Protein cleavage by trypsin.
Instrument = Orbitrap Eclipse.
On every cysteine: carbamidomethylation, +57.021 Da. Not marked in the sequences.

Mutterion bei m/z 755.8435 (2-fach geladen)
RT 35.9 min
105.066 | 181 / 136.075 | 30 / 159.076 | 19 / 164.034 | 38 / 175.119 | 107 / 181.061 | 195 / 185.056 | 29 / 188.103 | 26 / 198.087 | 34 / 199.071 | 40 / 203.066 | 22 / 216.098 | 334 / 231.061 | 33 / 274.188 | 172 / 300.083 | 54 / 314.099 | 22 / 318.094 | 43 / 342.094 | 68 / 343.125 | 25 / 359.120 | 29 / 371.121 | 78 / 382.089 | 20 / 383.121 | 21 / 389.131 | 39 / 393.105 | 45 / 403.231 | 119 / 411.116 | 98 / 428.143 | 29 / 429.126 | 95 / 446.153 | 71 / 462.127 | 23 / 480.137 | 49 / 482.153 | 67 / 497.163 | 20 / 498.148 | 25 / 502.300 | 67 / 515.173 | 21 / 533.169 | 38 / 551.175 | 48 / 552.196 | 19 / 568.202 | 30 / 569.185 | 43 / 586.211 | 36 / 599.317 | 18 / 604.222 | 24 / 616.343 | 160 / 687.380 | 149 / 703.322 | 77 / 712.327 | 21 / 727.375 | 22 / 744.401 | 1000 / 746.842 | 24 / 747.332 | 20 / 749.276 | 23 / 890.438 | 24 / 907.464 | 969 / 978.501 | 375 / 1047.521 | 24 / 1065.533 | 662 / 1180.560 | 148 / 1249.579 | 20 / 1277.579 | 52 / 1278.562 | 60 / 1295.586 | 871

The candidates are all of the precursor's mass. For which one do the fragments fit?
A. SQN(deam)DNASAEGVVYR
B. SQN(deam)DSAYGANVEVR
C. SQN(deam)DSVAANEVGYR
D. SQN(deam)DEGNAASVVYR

SQN(deam)DSAYGANVEVR, labeled B. Matched b and y ions per candidate: 7 for A, 16 for B, 8 for C and 7 for D.

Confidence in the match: confident
Peak identities: immonium Y 136.075; int(SA) 159.076; y1 175.119; int(DS-H2O) 185.056; a2 188.103; b2-H2O 198.087; b2-NH3 199.071; int(DS) 203.066; b2 216.098; int(N(deam)D) 231.061; y2 274.188; int(N(deam)DS-H2O) 300.083; b3-NH3 314.099; int(N(deam)DS) 318.094; int(QN(deam)D) 359.120; int(N(deam)DSA) 389.131; y3 403.231; b4-H2O 428.143; b4-NH3 429.126; b4 446.153; y4 502.300; b5-H2O 515.173; b6-H2O 586.211; y5-NH3 599.317; b6 604.222; y5 616.343; y6 687.380; y13-H2O 2+ 703.322; y13 2+ 712.327; y7-NH3 727.375; y7 744.401; precursor-H2O 2+ 746.842; precursor-NH3 2+ 747.332; b7-H2O 749.276; y8-NH3 890.438; y8 907.464; y9 978.501; y10-H2O 1047.521; y10 1065.533; y11 1180.560; y12-H2O 1277.579; y12-NH3 1278.562; y12 1295.586